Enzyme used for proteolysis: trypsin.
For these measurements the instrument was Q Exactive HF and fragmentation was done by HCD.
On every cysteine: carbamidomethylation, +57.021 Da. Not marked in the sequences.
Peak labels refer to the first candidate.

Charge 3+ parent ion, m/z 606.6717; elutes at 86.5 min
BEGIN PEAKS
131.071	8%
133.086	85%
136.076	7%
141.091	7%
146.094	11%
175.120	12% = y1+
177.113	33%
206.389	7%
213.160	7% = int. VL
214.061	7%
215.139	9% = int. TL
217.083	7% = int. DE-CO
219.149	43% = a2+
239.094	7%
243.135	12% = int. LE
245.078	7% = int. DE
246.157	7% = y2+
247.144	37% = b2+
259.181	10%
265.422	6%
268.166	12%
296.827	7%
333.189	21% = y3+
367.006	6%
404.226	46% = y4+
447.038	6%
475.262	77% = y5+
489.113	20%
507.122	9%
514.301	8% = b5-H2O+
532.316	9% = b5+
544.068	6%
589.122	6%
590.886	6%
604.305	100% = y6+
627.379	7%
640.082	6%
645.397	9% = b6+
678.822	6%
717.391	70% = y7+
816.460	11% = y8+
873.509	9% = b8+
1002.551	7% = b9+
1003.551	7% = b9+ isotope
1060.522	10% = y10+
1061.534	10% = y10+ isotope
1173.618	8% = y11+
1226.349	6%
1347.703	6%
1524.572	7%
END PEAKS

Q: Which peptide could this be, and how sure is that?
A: FVLATLLDEVLEAASAR (very high, 99%)

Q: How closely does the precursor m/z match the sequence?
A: Error in ppm: -0.1 (calculated m/z 606.6718).

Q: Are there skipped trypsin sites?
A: No missed sites.